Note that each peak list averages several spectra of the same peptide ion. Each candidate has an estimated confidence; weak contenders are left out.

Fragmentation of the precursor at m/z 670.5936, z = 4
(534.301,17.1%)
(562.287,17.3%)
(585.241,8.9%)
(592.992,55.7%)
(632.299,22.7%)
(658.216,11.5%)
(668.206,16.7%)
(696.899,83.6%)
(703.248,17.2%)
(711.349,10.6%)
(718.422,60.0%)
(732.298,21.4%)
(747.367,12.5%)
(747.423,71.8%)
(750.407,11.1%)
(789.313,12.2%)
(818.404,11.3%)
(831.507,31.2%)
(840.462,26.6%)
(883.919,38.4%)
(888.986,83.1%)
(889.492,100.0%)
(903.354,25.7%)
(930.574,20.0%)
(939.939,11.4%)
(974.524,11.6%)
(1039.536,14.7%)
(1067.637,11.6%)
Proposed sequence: TVDASEEGNPWTPEVHVLPIHVPR
Assignment confidence: probable
PTMs: none | Molecular formula: C120H183N33O37 | Calculated mass: 2678.3453 Da | Explained intensity: 77%
Assigned peaks:
ion	m/z
PEVHV internal	562.287
b6-H2O	585.241
y15^3+	592.992
y12^2+	696.899
y6	718.422
b7	732.298
y13^2+	747.423
b8	789.313
y7	831.507
y14^2+	840.462
y15^2+	888.986
y15^2+ M+1	889.492
b9	903.354
y8	930.574
y17^2+	974.524
y9	1067.637

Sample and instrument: The sample was obtained from Zea mays. Fragmented by CID.